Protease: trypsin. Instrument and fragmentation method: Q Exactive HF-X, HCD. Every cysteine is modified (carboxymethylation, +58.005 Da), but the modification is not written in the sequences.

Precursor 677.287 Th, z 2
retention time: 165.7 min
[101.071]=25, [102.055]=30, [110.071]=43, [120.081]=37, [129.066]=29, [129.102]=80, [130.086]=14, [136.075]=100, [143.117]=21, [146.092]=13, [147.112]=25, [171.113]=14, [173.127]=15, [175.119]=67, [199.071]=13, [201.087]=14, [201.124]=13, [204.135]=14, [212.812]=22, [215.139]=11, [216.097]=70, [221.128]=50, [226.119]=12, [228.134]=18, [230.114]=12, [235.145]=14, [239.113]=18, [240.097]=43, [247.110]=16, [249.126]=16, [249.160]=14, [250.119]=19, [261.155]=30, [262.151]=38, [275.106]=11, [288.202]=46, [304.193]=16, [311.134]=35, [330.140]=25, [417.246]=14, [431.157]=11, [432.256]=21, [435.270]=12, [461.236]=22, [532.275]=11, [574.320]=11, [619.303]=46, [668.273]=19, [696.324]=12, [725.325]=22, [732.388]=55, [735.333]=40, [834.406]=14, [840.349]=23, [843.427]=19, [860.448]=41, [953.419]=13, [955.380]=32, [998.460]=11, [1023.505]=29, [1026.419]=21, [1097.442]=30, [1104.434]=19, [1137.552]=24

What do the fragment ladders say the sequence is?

Given a precursor m/z of 677.287 and a charge of 2+, the neutral mass equals 1352.559 Da.

From a start of water plus a proton (19.018), the y ions read from the C-terminal end:
y1 175.119: +156.101 = R
y2 288.202: +113.083 = L/I
y3 435.270: +147.068 = F
y5 725.325: +290.055 = a gap consistent with C(+58.01) + E
y6 840.349: +115.024 = D
y7 955.380: +115.031 = D
y8 1026.419: +71.039 = A
y9 1097.442: +71.023 = A
Going from the last y ion to the whole peptide (MH+): 256.12 = a mass that would fit Q + Q

Reading, N- to C-terminus: <gap 256.12>AADD<gap 290.055>FLR (unresolved stretches are given as masses). L stands for leucine or isoleucine, which have the same mass.

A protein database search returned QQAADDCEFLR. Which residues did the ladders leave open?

256.12 = QQ (calculated 256.117)
290.055 = C[Carboxymethyl]E (calculated 290.057)
Whole peptide: calculated 1352.567 Da, measured 1352.559.

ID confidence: 0.90
Fragment matches:
- a(1), 101.071
- immonium E, 102.055
- immonium F, 120.081
- y(1), 175.119
- b(2)-H2O, 239.113
- b(2)-NH3, 240.097
- y(2), 288.202
- b(3)-NH3, 311.134
- y(3), 435.270
- prec-H2O(2+), 668.273
- y(5), 725.325
- y(6), 840.349
- y(7), 955.380
- y(8), 1026.419
- y(9), 1097.442